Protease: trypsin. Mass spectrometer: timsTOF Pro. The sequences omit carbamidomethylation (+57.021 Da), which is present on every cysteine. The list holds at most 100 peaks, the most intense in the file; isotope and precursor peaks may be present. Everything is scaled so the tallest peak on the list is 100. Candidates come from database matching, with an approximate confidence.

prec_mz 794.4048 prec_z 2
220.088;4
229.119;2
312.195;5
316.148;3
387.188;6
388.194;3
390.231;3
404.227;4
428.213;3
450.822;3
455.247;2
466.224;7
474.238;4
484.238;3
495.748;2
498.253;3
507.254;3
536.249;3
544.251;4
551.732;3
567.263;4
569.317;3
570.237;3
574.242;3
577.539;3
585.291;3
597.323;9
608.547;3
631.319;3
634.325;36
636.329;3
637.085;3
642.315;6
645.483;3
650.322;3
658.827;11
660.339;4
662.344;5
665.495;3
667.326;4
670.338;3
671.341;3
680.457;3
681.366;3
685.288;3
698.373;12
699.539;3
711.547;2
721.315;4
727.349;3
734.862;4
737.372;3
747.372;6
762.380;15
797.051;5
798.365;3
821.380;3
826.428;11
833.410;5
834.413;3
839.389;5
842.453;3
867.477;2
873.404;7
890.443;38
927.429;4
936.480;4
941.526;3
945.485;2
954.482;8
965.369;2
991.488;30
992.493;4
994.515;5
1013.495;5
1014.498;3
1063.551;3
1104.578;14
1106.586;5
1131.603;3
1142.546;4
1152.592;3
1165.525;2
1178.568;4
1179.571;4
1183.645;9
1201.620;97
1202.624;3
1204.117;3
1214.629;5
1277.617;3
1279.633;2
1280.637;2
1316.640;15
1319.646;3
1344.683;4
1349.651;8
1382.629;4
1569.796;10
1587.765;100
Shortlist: {"ASIDPLTGAQPYQAR": 0.99}
Elemental formula: C69H110N20O23; Calculated monoisotopic mass: 1586.8053 Da; Precursor mass error: -6.4 ppm; Backbone bonds with an ion: 9 of 14; Order not shown by the fragments: A1-I3, P11-Y12, Q13-R15
Matched peaks: y5 (634.325), y6 (762.380), y7 (833.410), y8 (890.443), y9 (991.488), y10 (1104.578), y11 (1201.620), y12 (1316.640), y12^2+ (658.827), b4 (387.188), b5 (484.238), b6 (597.323), b7 (698.373), b9 (826.428), b10 (954.482), b12 (1214.629), y8-17 (873.404), y11-18 (1183.645), y12-17^2+ (650.322), b5-18 (466.224), b8-18 (737.372), b10-18 (936.480), internal ID (229.119), internal SID (316.148), b4 iso1 (388.194), y7 iso1 (834.413), y9 iso1 (992.493), y11 iso1 (1202.624)